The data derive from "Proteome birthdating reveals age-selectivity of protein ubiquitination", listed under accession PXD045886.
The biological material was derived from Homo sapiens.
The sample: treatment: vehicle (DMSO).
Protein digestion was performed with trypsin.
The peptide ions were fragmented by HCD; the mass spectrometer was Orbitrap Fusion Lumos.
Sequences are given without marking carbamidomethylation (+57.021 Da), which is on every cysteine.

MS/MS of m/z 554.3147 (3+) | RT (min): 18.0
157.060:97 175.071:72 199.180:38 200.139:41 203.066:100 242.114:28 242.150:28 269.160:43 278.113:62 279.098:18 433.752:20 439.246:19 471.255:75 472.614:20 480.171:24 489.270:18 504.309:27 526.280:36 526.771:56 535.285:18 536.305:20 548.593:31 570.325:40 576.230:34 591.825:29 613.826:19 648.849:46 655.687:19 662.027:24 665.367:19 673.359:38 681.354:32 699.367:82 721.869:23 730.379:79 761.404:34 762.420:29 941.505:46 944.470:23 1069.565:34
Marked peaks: nothing assigned
Candidates: no peptide assigned
Neutral mass: 1659.922 Da